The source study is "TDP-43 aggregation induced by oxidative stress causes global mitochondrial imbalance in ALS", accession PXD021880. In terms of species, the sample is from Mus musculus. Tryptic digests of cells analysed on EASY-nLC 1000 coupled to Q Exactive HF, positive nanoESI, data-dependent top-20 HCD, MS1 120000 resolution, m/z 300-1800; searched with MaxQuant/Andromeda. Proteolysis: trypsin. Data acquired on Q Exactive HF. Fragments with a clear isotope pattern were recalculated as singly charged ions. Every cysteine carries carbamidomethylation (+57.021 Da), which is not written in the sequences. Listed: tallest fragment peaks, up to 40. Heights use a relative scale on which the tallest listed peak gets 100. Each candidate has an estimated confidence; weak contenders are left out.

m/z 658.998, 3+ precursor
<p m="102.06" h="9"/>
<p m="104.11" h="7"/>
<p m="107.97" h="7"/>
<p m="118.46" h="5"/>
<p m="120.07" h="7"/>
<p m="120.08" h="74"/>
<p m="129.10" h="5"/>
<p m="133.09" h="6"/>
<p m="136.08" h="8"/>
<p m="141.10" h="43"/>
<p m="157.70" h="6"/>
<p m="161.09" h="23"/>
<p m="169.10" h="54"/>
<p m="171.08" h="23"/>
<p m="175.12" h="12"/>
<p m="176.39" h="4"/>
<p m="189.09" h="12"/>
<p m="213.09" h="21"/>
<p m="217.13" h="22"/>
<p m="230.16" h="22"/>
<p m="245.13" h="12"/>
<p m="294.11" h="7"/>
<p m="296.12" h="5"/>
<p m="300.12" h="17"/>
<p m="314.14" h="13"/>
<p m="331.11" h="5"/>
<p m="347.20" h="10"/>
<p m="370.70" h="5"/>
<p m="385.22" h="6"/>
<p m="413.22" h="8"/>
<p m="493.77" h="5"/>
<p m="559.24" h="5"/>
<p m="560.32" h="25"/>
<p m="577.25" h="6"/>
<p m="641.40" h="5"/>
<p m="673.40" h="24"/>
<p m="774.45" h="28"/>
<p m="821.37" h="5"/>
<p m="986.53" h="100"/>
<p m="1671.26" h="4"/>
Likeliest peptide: TSETSAPFPAPDTINVATR [high]
Modifications: none; Elemental formula: C85H135N23O31; Share of listed intensity explained: 84%; Bond coverage: 9 of 18; Protein match: Band 4.1-like protein 5 (Epb41l5, Q8BGS1); Protein positions: 469-487; Precursor neutral mass: 1973.972 Da
Explained peaks: 102.06 = imm(E), 120.08 = imm(F), 141.10 = internal-AP-CO, 161.09 = a2, 169.10 = internal-AP, 171.08 = b2-H2O, 175.12 = y1, 189.09 = b2, 213.09 = internal-PD, 217.13 = internal-PF-CO, 245.13 = internal-PF, 296.12 = internal-PDT-H2O, 300.12 = b3-H2O, 314.14 = internal-PDT, 347.20 = y3, 413.22 = internal-APFP, 493.77 = y9^2, 559.24 = b6-H2O, 560.32 = y5, 577.25 = b6, 673.40 = y6, 774.45 = y7, 821.37 = b8, 986.53 = y9